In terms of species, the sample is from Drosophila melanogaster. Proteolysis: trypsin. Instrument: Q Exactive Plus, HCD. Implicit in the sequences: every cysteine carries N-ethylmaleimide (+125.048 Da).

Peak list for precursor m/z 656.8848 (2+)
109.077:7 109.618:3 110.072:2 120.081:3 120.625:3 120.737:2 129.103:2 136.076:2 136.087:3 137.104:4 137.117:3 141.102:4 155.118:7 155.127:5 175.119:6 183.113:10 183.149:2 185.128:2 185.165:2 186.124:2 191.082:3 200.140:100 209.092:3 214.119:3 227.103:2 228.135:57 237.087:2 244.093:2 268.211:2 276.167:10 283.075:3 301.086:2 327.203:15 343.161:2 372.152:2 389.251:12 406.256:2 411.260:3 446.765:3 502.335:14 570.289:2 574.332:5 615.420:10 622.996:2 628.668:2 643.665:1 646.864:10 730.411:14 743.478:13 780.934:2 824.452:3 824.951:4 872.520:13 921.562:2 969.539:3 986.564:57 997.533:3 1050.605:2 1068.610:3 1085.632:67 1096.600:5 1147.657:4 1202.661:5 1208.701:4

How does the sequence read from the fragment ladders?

Precursor m/z 656.8848, charge 2+, neutral mass 1311.755 Da.

y ions in order from the C-terminus, measured from water plus a proton (19.018):
y1 175.119: +156.101 = R
y2 276.167: +101.048 = T
y3 389.251: +113.084 = L/I
y4 502.335: +113.084 = L/I
y5 615.420: +113.085 = L/I
y6 743.478: +128.058 = Q
y7 872.520: +129.042 = E
y8 986.564: +114.044 = N
y9 1085.632: +99.068 = V
Going from the last y ion to the whole peptide (MH+): 227.13 = a gap that may be A + R, or L/I + N, or Q + V (this step gives no order)

Series: b; read from: N-terminus; start: a proton (1.007):
b2 228.135: +227.128 = a gap that may be A + R, or L/I + N, or Q + V (this step gives no order)
b3 327.203: +99.068 = V
b5 570.289: +243.086 = a gap that may be D + Q, or E + N, or G + W (this step gives no order)

From these steps alone: <227.128>VNEQLLLTR. Read L as L or I.

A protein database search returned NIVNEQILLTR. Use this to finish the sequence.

Gap 227.128 -> NI (227.127)
The peptide's calculated mass is 1311.751 Da.

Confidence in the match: very high
Fragment annotation:
175.119,y1
186.124,internal VN-CO
200.140,a2
214.119,internal VN
228.135,b2
244.093,internal NE
276.167,y2
327.203,b3
343.161,internal VNE
372.152,internal NEQ
389.251,y3
502.335,y4
570.289,b5
615.420,y5
743.478,y6
872.520,y7
969.539,y8-NH3
986.564,y8
1068.610,y9-NH3
1085.632,y9